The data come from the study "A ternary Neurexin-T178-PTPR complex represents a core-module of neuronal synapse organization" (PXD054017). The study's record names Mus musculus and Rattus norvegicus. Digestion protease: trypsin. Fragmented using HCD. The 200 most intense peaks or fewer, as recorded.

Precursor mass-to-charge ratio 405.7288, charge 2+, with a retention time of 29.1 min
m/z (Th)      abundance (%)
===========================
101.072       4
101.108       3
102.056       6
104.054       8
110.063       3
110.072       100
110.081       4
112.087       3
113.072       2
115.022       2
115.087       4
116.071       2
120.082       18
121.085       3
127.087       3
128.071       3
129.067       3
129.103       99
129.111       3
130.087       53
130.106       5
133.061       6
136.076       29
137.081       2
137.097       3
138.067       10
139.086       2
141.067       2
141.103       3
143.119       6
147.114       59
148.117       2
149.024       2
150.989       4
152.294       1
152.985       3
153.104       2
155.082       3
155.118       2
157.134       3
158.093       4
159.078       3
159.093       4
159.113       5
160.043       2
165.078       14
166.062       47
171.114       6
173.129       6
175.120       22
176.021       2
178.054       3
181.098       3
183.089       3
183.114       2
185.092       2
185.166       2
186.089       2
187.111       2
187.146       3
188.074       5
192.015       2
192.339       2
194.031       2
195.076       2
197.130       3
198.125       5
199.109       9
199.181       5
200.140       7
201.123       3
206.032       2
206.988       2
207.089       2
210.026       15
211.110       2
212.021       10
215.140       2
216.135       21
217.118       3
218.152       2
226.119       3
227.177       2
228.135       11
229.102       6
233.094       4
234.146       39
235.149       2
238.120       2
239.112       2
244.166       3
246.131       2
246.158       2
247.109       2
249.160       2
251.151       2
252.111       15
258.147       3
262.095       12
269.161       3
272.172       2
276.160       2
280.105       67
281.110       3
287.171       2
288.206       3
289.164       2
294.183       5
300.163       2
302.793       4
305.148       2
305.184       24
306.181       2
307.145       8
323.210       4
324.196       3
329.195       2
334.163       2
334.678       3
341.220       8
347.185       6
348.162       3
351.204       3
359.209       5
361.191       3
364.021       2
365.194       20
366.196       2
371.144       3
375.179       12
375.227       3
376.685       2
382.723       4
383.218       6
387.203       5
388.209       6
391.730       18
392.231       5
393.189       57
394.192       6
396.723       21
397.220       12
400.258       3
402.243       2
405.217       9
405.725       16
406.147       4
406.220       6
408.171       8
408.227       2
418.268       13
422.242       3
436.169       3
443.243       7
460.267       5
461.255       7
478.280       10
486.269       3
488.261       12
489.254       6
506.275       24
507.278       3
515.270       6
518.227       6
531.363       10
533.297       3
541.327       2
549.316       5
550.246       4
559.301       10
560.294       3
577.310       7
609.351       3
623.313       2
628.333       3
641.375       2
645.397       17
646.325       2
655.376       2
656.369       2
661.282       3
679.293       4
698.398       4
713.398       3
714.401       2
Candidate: (fo)-HNLLASK (high, 90%)
Modifications: formylation on the N-terminus
Elemental formula: C35H59N11O11
Monoisotopic mass: 809.4396 Da
Bonds covered: 6 of 6
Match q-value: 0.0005
Residues whose order the peaks leave open: none
Interpreted peaks:
H immonium	110.072
y1-18	129.103
b2	280.105
y1	147.114
b3	393.189
y1-17	130.087
b1	166.062
y2	234.146
b4	506.275
y3	305.184
precursor-18^2	396.723
y2-18	216.135
a3	365.194
y6	645.397
a2	252.111
y4	418.268
b2-18	262.095
b4-18	488.261
b3-18	375.179
precursor-17^2	397.220
int(NL)	228.135
a1	138.067
a4	478.280
b5-18	559.301
int(NLL)	341.220
int(NL-28)	200.140
b5	577.310
b3 isotope	394.192
int(LL-28)	199.181
a5	549.316
y1-18 isotope	130.106
b2 isotope	281.110
K immonium	101.108
int(AS)	159.078
b4 isotope	507.278
y4-17^2	201.123
y2-17	217.118
y4-18	400.258
int(LL)	227.177
y2 isotope	235.149
y1 isotope	148.117
a3 isotope	366.196
y3-18	287.171
int(AS-18)	141.067